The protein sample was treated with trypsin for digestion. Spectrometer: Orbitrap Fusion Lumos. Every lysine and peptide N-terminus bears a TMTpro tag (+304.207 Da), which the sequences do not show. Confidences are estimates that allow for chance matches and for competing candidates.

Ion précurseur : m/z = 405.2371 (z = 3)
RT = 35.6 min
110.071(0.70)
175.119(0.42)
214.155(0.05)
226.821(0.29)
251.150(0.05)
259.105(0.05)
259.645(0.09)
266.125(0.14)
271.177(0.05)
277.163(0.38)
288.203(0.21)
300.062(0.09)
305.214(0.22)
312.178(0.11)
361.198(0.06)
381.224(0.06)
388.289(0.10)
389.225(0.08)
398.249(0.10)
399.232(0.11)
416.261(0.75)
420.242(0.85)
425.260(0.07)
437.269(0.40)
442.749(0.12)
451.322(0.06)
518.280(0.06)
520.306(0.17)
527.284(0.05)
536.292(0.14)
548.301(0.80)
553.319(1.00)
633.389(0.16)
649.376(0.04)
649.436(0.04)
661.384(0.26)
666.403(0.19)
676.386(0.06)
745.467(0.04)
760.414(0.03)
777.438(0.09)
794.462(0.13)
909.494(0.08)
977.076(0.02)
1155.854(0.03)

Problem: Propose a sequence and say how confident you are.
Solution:
1. DQLHQLR, 0.99

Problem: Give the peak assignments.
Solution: immonium H at 110.071, y1 at 175.119, internal LH at 251.150, internal HQ at 266.125, y2-NH3 at 271.177, y4²⁺ at 277.163, y2 at 288.203, whole tag at 305.214, y6-NH3²⁺ at 389.225, y3-H2O at 398.249, parent-H2O³⁺ at 399.232, y3 at 416.261, b1 at 420.242, y4-NH3 at 536.292, b2 at 548.301, y4 at 553.319, a3 at 633.389, y5-NH3 at 649.376, b3 at 661.384, y5 at 666.403, y6-NH3 at 777.438, y6 at 794.462

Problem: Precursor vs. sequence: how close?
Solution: -0.4 ppm, based on a calculated m/z of 405.2373.

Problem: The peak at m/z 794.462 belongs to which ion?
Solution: The peak at m/z 794.462 is the ion y6, which here means the last 6 residues (QLHQLR), charge 1+.